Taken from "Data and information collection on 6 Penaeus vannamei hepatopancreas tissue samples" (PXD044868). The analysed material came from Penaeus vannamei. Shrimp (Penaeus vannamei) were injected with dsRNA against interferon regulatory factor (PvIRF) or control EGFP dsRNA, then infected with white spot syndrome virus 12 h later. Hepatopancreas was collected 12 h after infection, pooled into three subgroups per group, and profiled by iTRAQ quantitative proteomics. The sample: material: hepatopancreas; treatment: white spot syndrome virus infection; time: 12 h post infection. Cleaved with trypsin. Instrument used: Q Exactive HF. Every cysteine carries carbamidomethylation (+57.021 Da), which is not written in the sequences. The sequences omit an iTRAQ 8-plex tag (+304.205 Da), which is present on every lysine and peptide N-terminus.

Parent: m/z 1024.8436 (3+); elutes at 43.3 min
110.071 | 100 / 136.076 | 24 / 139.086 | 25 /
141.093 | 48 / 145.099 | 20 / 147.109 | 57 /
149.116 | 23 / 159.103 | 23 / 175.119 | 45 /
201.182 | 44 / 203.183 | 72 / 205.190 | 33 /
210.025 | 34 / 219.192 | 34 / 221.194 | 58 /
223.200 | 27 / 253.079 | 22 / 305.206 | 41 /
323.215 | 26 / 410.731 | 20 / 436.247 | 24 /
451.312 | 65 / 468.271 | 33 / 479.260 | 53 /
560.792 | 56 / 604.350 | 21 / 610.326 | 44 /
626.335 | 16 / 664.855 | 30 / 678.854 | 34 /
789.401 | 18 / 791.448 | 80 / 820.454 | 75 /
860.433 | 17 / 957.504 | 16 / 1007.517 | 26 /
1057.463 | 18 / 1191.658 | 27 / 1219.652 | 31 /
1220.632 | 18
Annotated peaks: 110.071 -> H immonium, 136.076 -> Y immonium, 410.731 -> b4^2+, 451.312 -> y1, 479.260 -> b5^2+, 560.792 -> b6^2+, 610.326 -> b7^2+, 678.854 -> b8^2+, 820.454 -> b4, 957.504 -> b5, 1219.652 -> b7
Candidate peptides: {"RFPDHYVHLGGDEVDFSCWK": 0.85}
Formula: C126[13C]14H202N36[15N]2O38S
Calculated monoisotopic mass: 3071.5173 Da
Precursor mass error: -2.7 ppm
Share of listed intensity explained: 35%
Cleavages seen: 6 of 19
Organism: Penaeus vannamei
Peptide ends: one end was not made by the enzyme